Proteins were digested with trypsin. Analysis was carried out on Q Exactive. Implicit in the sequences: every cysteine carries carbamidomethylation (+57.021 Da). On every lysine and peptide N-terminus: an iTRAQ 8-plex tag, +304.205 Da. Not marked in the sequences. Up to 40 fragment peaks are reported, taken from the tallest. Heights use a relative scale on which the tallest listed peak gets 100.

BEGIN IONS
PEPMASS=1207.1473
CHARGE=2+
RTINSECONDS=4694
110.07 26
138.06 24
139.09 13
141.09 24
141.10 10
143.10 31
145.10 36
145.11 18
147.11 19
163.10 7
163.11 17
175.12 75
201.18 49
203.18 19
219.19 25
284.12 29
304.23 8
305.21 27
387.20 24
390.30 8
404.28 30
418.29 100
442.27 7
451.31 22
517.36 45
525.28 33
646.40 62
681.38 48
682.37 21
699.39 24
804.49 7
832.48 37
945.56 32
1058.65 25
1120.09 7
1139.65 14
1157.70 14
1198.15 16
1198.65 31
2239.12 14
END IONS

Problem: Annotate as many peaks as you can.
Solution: 175.12 = y1, 387.20 = y3, 699.39 = y6, 418.29 = b1, 517.36 = b2, 646.40 = b3, 832.48 = b4, 945.56 = b5, 1058.65 = b6, 1157.70 = b7, 1120.09 = b17^2, 525.28 = y4-H2O, 681.38 = y6-H2O, 682.37 = y6-NH3, 390.30 = a1, 804.49 = a4, 1198.15 = precursor-H2O^2, 1198.65 = precursor-NH3^2, 305.21 = tag ion

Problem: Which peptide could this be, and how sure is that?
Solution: LVEWIIVQCGPDVGRPDR
How sure: 99%

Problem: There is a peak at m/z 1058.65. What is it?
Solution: The annotation at m/z 1058.65 is b6, which stands for the first 6 residues (LVEWII), charge 1+.

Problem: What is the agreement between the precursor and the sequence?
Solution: The calculated m/z is 1207.1518, so the error is -3.7 ppm.